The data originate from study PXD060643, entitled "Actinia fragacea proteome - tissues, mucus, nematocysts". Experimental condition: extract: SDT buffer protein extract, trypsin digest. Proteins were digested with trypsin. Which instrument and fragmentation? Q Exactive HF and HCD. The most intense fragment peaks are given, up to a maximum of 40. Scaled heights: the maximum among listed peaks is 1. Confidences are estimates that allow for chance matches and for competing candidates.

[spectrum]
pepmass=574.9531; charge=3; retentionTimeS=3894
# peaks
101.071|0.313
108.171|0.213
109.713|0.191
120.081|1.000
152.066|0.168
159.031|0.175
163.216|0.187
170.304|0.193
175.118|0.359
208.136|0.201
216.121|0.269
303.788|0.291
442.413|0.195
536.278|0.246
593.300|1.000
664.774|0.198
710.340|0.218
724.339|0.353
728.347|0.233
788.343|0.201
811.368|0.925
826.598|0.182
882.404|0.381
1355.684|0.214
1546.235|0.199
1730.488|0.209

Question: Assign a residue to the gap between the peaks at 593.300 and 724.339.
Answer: Observed 131.039, residue mass 131.040, matched to methionine (M).

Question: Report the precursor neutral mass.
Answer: 1721.837 Da [(m/z − 1.00728) × 3].

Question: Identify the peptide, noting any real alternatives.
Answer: QTQLEQLASMGFVDR (prob. 99%)

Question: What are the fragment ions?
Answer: 175.118 (y1+) | 536.278 (y4+) | 593.300 (y5+) | 724.339 (y6+) | 811.368 (y7+) | 882.404 (y8+) | 728.347 (b6+) | 710.340 (b6-H2O+) | 101.071 (a1+) | 120.081 (Imm-F)

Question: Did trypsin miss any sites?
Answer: Count: 0.

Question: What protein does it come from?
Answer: Ubiquilin (LOC116300096, A0A6P8IDY6, Actinia tenebrosa), residues 549 to 563.